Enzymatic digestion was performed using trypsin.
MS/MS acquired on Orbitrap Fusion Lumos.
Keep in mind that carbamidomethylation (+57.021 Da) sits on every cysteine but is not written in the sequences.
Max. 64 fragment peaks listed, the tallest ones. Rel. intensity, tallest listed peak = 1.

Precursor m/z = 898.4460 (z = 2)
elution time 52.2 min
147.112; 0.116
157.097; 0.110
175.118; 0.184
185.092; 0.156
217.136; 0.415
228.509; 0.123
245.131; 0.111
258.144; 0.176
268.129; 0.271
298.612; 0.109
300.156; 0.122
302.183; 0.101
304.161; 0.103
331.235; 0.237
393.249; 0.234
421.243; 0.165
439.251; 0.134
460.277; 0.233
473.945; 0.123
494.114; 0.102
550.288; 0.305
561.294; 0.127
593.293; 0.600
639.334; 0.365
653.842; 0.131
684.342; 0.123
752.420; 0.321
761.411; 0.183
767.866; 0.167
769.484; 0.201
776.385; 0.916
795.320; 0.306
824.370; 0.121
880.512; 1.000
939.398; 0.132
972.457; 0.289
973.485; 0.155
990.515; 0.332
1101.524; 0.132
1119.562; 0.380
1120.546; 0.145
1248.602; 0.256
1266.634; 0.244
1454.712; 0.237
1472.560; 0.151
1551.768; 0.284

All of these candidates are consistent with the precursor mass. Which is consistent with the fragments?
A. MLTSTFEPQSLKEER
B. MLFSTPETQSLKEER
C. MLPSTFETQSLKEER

C
b and y ions matched: 7 for A, 9 for B and 12 for C.

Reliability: 0.99
Assignments:
y1 175.118
y2 304.161
y4 561.294
y6 761.411
y8 990.515
y9 1119.562
y10 1266.634
y11²⁺ 684.342
y12 1454.712
y13 1551.768
y13²⁺ 776.385
b2 245.131
y8-NH3 973.485
y10-H2O 1248.602
y13-NH3²⁺ 767.866
a2 217.136